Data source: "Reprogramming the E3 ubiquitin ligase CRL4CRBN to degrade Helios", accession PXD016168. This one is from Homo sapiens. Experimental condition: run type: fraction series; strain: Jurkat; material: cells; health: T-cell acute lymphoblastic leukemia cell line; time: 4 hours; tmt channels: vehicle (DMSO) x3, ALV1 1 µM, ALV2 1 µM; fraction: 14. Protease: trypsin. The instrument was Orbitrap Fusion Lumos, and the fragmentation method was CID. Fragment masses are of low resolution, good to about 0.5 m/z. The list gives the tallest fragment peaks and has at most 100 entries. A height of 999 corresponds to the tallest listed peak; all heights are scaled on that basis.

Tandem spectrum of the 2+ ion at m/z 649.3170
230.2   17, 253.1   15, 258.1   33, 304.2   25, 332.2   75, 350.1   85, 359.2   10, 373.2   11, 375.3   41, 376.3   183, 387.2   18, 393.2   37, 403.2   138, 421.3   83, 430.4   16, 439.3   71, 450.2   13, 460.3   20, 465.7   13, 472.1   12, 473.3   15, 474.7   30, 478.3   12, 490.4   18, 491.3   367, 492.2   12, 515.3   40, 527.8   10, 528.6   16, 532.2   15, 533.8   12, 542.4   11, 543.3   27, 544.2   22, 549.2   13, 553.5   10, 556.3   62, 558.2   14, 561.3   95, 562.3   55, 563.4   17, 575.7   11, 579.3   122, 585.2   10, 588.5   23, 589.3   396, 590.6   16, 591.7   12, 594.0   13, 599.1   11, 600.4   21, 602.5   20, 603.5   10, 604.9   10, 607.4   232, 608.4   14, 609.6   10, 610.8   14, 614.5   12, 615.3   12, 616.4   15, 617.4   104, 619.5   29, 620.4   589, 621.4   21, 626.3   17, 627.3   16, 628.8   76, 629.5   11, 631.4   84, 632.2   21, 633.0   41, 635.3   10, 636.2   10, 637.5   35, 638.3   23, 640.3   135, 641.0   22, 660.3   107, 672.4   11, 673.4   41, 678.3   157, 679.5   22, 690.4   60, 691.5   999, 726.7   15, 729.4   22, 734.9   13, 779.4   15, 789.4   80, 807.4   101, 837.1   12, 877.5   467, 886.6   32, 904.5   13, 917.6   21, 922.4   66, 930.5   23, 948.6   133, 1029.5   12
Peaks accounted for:
* 376.3 = y1 +K(tmt)
* 491.3 = y2 +D
* 620.4 = y3 +E
* 691.5 = y4 +A
* 877.5 = y5 +W
* 439.3 = y5++
* 948.6 = y6 +A
* 556.3 = y7++ +Y
* 350.1 = b3 +EGY
* 421.3 = b4 +A
* 607.4 = b5 +W
* 678.3 = b6 +A
* 807.4 = b7 +E
* 922.4 = b8 +D
* 673.4 = y4-H2O
* 930.5 = y6-H2O
* 332.2 = b3-H2O
* 403.2 = b4-H2O
* 589.3 = b5-H2O
* 660.3 = b6-H2O
* 789.4 = b7-H2O
* 393.2 = a4
* 579.3 = a5
* 640.3 = precursor-H2O++
* 492.2 = y2 isotope
* 608.4 = b5 isotope
* 621.4 = y3 isotope
* 679.5 = b6 isotope
Hits:
- EGYAWAEDK(tmt) | near certain
Modified residues: a TMT 6/10/11-plex tag on K9; Formula: C56[13C]4H85N12[15N]O19; Intensity explained: 75%; Cleavages seen: 7 of 8; Protein match: RNA-splicing ligase RtcB homolog (RTCB, Q9Y3I0); Species: Homo sapiens; Residues the ladder does not order: E1-G2